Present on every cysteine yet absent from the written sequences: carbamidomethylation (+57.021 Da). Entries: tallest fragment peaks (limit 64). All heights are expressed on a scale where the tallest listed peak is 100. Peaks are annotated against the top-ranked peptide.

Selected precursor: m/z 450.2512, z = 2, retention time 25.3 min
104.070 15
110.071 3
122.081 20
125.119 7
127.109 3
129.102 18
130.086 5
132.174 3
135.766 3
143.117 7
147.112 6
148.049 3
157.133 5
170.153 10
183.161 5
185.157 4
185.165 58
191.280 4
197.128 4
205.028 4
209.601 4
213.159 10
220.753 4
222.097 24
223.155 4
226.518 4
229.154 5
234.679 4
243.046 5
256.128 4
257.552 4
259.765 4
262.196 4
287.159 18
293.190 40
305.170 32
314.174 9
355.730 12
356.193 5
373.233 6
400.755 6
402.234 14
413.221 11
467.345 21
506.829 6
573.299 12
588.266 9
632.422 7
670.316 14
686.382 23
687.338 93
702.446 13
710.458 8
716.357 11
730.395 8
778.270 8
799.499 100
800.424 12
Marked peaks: y1 (147.112), y4 (402.234), y6 (573.299), y7 (687.338), y8 (800.424), b2 (213.159), y1-H2O (129.102), y1-NH3 (130.086), y7-NH3 (670.316), a2 (185.165), internal PAS (256.128)
Best candidate: VINGNPASK
Assignment confidence: firm
Modifications: none
Formula: C38H66N12O13
Explained intensity: 32%
Bond coverage: 5 of 8
Observed mass: 898.488 Da
Residues the ladder does not order: G4-N5, P6-S8

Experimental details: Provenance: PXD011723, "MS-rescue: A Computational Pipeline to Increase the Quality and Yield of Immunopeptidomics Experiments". The biological source of the sample is Homo sapiens. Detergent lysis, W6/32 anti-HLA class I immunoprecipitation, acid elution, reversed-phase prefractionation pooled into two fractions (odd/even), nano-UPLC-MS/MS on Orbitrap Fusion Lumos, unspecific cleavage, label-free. Recorded for this sample: strain: Jurkat; material: cells; health: T-cell acute lymphoblastic leukemia; treatment: lysis with sodium deoxycholate; dose: 0.25% (w/v); extract: HLA class I immunoprecipitation (W6/32); fraction: pooled odd fractions. The workflow contained no protease digestion step. Source instrument: Orbitrap Fusion Lumos.